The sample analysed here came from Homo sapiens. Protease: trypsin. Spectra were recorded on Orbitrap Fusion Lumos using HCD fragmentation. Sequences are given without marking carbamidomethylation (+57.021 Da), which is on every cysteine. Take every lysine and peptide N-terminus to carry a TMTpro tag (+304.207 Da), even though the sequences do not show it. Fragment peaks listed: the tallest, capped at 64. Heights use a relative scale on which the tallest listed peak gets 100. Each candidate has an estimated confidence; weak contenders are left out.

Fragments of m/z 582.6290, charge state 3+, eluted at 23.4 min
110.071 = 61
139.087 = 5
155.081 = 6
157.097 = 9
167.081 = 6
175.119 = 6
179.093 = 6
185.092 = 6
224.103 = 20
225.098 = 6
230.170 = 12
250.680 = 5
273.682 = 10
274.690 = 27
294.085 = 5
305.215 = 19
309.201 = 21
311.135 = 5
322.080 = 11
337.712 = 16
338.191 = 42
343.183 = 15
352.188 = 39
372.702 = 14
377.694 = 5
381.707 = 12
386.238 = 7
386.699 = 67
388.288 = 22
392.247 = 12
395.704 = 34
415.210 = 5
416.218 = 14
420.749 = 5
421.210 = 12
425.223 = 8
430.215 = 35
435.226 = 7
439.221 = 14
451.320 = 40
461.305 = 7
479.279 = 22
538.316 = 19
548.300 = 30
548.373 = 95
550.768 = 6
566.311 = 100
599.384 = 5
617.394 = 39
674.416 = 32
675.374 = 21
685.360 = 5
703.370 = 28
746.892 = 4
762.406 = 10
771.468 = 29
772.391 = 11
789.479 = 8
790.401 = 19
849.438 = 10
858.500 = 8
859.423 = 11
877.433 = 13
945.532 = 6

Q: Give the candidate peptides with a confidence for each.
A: SSSHSSPGS(ph)PK
Reliability: 0.99

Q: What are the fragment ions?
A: 110.071 is immonium H; 155.081 is int PG; 157.097 is int SP-CO; 167.081 is int SP-H2O; 185.092 is int SP; 225.098 is int SH; 274.690 is y2²⁺; 305.215 is intact tag; 309.201 is y3-H3PO4²⁺; 322.080 is int PGS(ph); 337.712 is y4-H3PO4²⁺; 343.183 is b4-H2O²⁺; 352.188 is b4²⁺; 377.694 is y4-H2O²⁺; 386.238 is y5-H3PO4²⁺; 386.699 is y4²⁺; 392.247 is b1; 395.704 is b5²⁺; 430.215 is b6-H2O²⁺; 435.226 is y5²⁺; 439.221 is b6²⁺; 451.320 is y1; 479.279 is b2; 538.316 is a3; 548.300 is b3-H2O; 548.373 is y2; 550.768 is b9-H3PO4²⁺; 566.311 is b3; 617.394 is y3-H3PO4; 674.416 is y4-H3PO4; 675.374 is a4; 685.360 is b4-H2O; 703.370 is b4; 762.406 is a5; 771.468 is y5-H3PO4; 772.391 is y4; 790.401 is b5; 849.438 is a6; 858.500 is y6-H3PO4; 859.423 is b6-H2O; 877.433 is b6; 945.532 is y7-H3PO4

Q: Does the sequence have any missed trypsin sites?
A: No.

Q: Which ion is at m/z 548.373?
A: The identity of the m/z 548.373 peak is y2: the last 2 residues (PK), charge 1+.

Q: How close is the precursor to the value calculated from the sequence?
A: m/z (calc) = 582.6287; error = +0.5 ppm.